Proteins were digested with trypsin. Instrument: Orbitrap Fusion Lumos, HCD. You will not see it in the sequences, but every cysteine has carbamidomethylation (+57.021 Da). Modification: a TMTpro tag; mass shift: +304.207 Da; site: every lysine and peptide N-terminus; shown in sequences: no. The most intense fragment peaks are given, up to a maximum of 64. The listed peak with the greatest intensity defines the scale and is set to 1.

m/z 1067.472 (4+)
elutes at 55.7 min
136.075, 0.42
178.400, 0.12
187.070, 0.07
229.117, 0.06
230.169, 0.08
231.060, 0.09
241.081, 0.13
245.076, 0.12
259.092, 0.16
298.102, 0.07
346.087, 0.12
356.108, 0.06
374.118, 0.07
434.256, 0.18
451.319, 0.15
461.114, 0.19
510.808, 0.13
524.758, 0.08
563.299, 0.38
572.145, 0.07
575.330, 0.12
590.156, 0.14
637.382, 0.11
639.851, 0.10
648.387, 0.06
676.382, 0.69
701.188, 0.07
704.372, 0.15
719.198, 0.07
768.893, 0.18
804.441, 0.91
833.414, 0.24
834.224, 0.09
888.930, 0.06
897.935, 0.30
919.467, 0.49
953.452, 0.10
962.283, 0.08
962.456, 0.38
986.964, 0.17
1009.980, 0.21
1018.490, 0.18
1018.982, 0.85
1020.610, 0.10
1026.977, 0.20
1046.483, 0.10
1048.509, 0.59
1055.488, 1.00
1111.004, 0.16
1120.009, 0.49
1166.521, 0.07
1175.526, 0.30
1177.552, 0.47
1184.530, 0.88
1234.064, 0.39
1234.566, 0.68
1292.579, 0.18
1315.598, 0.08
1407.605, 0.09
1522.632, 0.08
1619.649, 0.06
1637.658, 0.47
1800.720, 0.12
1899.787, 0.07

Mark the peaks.
- y1+, 451.319
- y3+, 637.382
- y7+, 1020.610
- y7++, 510.808
- y8++, 575.330
- y9++, 639.851
- y10++, 704.372
- y11++, 768.893
- y12++, 833.414
- y13++, 897.935
- y14++, 962.456
- y15++, 1026.977
- y16++, 1055.488
- y17++, 1120.009
- y18++, 1184.530
- y19++, 1234.064
- y20++, 1315.598
- b1+, 434.256
- b2+, 563.299
- b3+, 676.382
- b4+, 804.441
- b5+, 919.467
- b6+, 1048.509
- b7+, 1177.552
- b8+, 1292.579
- b9+, 1407.605
- b10+, 1522.632
- b11+, 1637.658
- b12+, 1800.720
- b13+, 1899.787
- y13-H2O++, 888.930
- y14-H2O++, 953.452
- y16-H2O++, 1046.483
- y17-H2O++, 1111.004
- y18-H2O++, 1175.526
- b11-H2O+, 1619.649
- a3+, 648.387
- internal EG, 187.070
- internal VE, 229.117
- internal DD, 231.060
- internal EE-H2O, 241.081
- internal DE, 245.076
- internal EE, 259.092
- internal DDD, 346.087
- internal DEE-H2O, 356.108
- internal DEE, 374.118
- internal DDDD, 461.114
- immonium Y, 136.075
- y19++ 13C, 1234.566

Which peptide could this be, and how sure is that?
EEIQDEEDDDDYVEEGEEEEEEEEGGLRGEK
Estimated confidence: very strong

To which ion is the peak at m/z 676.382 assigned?
The peak at m/z 676.382 is b3+: the first 3 residues (EEI), charge 1+.